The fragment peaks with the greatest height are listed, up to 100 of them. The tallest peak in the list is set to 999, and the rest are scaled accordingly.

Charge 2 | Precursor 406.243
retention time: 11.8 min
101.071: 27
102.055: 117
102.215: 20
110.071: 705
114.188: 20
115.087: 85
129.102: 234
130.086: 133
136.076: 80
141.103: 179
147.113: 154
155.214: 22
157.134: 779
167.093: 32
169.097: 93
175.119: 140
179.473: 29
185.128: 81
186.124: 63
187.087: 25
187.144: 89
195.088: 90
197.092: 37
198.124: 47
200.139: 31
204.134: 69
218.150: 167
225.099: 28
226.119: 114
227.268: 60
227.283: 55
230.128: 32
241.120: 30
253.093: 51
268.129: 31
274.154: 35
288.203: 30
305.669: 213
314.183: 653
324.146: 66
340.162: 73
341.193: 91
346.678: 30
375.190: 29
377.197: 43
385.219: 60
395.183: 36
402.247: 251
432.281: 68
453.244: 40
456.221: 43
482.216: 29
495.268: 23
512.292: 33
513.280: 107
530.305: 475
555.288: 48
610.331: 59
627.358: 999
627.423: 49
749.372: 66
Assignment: AIPQNIR
Reliability: possible, 50%
Runners-up: AIPGANIR [possible, 45%]
The fragments do not clearly separate these candidates.
Peak labels, taking the likeliest candidate: 101.07 (imm Q) | 157.13 (a2) | 175.12 (y1) | 185.13 (b2) | 198.12 (internal-PQ-CO) | 226.12 (internal-PQ) | 288.20 (y2) | 305.67 (y5-NH3++) | 314.18 (y5++) | 340.16 (internal-PQN) | 385.22 (y3-NH3) | 402.25 (y3) | 453.24 (internal-IPQN) | 512.29 (y4-H2O) | 513.28 (y4-NH3) | 530.31 (y4) | 610.33 (y5-NH3) | 627.36 (y5)

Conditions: Proteins were digested with trypsin. Fragmentation: HCD.